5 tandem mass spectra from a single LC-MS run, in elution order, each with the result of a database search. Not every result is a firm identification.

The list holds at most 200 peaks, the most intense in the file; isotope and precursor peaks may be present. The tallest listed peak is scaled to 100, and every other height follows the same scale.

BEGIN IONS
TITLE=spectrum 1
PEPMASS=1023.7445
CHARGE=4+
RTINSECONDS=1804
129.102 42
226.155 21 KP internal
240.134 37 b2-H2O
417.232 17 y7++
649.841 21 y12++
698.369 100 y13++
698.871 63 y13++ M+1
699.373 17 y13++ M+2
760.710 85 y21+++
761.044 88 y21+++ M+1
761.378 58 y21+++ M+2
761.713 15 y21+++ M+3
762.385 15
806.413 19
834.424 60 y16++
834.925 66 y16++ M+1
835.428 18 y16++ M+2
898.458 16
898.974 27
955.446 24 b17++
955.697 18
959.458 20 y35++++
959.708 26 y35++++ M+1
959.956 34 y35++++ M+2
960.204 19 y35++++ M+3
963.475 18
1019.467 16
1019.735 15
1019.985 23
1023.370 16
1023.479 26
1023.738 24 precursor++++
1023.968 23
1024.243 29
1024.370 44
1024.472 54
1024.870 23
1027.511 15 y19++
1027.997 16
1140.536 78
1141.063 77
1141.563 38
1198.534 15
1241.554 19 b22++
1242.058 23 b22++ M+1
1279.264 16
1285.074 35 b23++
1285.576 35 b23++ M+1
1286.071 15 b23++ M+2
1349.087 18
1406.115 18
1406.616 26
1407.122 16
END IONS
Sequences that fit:
1. EKPKEVAENQQNQSSDPEEEKGSQPPPAAESQSSLRR, probability 90%

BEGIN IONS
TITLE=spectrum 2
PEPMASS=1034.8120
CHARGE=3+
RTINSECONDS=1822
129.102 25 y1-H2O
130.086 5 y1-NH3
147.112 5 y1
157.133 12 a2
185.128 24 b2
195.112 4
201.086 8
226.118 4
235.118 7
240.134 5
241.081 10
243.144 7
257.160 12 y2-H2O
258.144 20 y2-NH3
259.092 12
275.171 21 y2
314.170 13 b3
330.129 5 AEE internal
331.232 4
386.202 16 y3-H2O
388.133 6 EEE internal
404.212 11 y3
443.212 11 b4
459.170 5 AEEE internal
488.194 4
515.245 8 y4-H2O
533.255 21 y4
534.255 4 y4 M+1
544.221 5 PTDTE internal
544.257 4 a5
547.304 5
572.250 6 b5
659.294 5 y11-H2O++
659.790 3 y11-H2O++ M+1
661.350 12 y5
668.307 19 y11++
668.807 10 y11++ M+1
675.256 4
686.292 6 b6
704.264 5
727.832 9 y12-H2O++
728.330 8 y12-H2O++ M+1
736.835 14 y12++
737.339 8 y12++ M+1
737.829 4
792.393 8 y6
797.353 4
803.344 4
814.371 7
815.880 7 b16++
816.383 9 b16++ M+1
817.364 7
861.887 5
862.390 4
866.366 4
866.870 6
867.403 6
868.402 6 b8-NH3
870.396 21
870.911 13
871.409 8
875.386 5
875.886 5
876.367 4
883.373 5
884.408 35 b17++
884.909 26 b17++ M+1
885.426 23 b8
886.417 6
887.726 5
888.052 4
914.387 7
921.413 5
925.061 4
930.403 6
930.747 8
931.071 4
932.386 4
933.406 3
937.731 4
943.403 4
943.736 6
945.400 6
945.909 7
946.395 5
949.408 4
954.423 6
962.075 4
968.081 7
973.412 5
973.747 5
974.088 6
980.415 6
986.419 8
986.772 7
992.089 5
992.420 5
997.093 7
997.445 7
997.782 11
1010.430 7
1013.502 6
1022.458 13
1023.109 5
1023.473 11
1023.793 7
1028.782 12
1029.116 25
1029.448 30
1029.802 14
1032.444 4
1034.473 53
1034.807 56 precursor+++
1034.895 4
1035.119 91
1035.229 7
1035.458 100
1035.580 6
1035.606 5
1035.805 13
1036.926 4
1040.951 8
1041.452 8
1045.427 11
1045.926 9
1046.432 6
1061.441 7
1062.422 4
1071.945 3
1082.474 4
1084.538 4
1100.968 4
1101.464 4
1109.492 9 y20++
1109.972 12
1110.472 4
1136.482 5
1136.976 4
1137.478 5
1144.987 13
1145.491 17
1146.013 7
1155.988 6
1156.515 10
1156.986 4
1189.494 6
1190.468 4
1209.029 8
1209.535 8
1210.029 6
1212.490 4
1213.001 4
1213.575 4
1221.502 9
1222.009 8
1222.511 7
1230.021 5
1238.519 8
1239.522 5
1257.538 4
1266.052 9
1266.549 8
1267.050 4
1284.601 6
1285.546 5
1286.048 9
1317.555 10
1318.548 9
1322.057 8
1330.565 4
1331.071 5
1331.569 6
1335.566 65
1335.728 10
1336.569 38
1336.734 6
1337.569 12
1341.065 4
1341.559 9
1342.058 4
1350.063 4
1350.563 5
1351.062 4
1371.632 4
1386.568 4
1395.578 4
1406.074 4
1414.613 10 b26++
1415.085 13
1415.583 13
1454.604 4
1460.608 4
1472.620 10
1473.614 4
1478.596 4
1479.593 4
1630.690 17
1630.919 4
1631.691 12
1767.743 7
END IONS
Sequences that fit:
1. LAEEENKAKAEASSGDHPTDTEMKEEQK, probability 99%

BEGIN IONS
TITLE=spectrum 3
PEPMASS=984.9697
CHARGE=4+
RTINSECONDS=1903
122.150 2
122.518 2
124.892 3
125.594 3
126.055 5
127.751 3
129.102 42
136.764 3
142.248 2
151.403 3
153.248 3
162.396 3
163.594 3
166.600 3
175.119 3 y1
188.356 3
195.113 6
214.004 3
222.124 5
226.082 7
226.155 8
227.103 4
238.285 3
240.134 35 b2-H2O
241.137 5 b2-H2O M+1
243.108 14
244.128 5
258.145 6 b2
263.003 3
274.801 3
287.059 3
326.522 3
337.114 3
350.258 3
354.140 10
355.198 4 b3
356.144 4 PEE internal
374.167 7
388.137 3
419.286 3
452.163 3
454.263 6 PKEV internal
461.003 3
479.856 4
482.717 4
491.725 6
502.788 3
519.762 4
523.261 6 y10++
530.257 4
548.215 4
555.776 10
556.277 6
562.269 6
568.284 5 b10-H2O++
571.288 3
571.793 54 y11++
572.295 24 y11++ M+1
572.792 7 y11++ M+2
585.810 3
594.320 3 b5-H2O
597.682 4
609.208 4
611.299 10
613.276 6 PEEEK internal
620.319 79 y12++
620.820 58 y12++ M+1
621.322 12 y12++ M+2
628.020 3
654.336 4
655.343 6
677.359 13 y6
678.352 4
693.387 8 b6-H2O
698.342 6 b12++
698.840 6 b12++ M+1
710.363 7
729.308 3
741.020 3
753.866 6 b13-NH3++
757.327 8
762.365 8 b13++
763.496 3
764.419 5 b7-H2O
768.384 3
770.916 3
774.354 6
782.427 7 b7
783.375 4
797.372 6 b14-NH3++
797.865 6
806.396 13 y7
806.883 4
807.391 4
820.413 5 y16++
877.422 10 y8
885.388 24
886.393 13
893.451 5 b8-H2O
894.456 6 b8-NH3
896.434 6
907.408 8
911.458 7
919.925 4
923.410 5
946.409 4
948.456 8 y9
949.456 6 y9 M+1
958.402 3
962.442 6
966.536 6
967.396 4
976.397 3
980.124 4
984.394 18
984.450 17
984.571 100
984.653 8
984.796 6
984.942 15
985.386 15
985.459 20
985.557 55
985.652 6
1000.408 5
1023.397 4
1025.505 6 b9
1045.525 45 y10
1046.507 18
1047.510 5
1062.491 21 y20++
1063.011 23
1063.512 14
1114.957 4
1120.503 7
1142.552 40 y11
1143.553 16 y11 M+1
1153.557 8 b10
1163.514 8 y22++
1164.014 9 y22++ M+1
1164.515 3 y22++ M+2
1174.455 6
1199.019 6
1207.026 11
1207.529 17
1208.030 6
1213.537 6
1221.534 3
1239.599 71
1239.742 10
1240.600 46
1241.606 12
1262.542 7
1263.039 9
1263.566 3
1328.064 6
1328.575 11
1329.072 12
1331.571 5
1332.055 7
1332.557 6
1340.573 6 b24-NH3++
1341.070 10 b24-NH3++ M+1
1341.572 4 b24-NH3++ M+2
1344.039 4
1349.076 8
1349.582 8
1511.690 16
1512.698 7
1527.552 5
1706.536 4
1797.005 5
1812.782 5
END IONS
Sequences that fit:
1. EKPKEVAENQQNQSSDPEEEKGSQPPPAAESQSSLR via the M+1 peak, probability 70%
2. EKPKEVAENQQN[Deamidated]QSSDPEEEKGSQPPPAAESQSSLR, probability 5%
3. EKPKEVAENQQNQ[Deamidated]SSDPEEEKGSQPPPAAESQSSLR, probability 5%
4. something unlisted, probability 20%

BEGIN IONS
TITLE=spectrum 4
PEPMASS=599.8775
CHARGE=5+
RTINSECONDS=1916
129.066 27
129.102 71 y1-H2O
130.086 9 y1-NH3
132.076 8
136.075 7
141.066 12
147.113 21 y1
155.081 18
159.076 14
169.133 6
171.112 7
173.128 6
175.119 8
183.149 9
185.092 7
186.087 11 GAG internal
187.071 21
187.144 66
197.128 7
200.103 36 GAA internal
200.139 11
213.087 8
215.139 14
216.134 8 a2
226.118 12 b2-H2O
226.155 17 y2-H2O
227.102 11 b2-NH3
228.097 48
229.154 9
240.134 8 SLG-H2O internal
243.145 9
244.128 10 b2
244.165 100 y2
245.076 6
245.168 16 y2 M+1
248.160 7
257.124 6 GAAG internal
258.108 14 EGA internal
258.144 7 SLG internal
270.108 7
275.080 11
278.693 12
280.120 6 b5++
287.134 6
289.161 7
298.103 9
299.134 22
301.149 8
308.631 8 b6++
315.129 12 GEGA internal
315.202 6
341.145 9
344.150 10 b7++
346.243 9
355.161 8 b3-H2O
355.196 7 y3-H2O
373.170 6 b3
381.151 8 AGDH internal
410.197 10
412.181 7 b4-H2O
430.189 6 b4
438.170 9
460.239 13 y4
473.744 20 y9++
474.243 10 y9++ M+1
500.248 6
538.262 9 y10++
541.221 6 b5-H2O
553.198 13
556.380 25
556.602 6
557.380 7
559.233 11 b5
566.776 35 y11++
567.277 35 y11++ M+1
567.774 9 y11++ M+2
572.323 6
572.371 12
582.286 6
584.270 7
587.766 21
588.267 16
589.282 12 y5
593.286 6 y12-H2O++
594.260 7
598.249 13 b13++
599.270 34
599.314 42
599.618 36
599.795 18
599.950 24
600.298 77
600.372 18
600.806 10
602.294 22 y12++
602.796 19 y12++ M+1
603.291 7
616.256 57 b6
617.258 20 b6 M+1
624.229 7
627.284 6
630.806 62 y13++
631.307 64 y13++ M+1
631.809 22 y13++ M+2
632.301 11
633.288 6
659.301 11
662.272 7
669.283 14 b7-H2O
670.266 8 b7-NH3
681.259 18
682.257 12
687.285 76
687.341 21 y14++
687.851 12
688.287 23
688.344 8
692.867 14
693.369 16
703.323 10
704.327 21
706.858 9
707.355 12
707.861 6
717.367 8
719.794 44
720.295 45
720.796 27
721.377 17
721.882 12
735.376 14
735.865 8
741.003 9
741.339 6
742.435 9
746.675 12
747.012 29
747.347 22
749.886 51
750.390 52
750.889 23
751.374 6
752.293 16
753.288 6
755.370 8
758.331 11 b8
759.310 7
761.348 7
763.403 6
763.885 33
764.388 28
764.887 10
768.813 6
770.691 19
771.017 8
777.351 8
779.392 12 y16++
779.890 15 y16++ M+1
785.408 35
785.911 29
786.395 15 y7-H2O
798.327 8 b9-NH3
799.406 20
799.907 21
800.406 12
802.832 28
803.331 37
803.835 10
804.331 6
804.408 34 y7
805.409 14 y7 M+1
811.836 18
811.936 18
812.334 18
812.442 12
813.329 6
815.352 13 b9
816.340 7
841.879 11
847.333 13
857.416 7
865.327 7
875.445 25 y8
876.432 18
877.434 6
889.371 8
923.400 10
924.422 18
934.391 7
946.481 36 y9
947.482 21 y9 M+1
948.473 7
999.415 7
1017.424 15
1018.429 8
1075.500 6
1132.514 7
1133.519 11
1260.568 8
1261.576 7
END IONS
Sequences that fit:
1. KDEGEGAAGAGDHKDPSLGAGEAASKESEPK, probability 90%

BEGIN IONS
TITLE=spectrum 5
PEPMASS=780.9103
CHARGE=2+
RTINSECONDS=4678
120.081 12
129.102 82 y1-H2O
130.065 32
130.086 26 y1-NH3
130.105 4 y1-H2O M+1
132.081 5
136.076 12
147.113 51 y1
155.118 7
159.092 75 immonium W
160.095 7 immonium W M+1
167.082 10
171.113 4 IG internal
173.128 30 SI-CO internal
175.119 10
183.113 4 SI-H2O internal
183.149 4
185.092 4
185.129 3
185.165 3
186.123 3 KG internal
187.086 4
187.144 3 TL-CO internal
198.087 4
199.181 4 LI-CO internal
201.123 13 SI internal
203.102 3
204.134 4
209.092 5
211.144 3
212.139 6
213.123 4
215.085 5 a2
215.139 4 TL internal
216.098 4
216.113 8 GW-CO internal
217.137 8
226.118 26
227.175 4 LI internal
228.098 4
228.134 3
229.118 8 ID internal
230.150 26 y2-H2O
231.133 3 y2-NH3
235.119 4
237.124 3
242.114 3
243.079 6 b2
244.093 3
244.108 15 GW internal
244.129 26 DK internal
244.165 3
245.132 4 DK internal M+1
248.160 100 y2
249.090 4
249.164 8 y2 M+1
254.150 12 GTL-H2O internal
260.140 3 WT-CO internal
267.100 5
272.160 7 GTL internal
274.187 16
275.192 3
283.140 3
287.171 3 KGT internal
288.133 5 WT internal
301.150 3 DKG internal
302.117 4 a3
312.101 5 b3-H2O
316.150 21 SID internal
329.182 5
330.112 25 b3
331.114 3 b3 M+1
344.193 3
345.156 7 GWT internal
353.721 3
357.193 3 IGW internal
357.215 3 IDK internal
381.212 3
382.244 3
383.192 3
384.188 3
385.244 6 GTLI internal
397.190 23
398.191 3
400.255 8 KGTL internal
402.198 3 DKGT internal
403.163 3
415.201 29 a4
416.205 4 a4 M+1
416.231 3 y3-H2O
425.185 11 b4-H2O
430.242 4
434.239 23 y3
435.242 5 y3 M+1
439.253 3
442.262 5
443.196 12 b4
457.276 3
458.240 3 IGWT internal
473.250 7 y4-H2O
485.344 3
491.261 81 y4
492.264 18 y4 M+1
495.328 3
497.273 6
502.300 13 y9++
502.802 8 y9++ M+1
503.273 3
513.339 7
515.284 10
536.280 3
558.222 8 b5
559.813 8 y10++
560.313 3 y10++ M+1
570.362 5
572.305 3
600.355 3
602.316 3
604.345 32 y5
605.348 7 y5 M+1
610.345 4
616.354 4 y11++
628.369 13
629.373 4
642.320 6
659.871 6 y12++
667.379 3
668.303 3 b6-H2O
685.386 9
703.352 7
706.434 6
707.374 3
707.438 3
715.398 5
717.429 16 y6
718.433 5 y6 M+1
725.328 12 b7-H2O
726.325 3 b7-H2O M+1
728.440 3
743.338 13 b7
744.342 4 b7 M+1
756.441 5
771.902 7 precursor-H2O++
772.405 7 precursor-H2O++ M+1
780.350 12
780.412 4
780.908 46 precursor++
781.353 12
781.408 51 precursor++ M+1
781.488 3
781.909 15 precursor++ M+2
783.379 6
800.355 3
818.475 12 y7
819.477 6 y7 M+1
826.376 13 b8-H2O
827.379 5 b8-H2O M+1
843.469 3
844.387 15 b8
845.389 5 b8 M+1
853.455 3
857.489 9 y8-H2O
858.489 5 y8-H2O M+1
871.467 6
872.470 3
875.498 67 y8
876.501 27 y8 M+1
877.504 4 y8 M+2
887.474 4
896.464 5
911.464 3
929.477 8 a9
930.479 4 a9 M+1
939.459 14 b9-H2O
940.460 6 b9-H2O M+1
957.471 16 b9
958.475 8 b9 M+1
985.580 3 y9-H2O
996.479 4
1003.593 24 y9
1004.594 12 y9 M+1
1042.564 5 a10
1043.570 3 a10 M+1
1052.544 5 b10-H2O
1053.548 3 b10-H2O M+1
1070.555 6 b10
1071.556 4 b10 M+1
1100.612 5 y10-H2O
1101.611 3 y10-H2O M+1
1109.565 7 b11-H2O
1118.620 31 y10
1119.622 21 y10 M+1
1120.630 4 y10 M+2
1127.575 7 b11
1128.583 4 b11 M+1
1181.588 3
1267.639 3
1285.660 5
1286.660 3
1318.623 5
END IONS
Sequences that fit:
1. [Gln->pyro-Glu]-QMSIDKGTLIGWTK, probability 99%

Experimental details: Organism(s): Homo sapiens. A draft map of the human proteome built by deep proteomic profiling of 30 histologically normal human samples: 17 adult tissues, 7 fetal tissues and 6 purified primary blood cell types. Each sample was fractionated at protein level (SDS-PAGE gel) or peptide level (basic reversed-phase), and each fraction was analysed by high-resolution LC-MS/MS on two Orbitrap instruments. Experimental condition: clinical group: histologically normal; time: fetal; material: liver; extract: basic reversed-phase peptide fractionation; method: basic reversed-phase fractionation, LTQ Orbitrap Elite; fraction: 18. Proteolysis was carried out with trypsin. MS2 fragmentation method: HCD.